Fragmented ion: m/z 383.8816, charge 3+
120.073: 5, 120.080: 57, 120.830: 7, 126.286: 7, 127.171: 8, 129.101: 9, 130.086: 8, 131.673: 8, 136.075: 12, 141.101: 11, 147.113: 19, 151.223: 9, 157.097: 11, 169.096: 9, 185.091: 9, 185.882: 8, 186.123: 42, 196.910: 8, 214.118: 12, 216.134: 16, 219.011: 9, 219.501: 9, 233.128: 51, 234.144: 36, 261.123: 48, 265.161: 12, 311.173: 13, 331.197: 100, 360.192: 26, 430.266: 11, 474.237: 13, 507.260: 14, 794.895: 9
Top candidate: NVPYVFVPSK [0.99]
Chemical formula: C56H84N12O14; Theoretical neutral mass: 1148.6230 Da; Measured neutral mass: 1148.623 Da
Peak annotations: 147.113 [y1+], 234.144 [y2+], 331.197 [y3+], 430.266 [y4+], 214.118 [b2+], 311.173 [b3+], 474.237 [b4+], 129.101 [y1-H2O+], 130.086 [y1-NH3+], 216.134 [y2-H2O+], 157.097 [y3-H2O++], 186.123 [a2+], 185.091 [PS internal], 233.128 [PY-CO internal], 261.123 [PY internal], 360.192 [VPY internal], 507.260 [PYVF internal], 120.080 [imm. F], 136.075 [imm. Y]

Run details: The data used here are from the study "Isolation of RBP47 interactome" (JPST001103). Sample from Arabidopsis thaliana. Sample details: material: leaf; extract: anti-GFP immunoprecipitate, on-bead tryptic digest. The digesting enzyme was trypsin. Instrument = LTQ Orbitrap.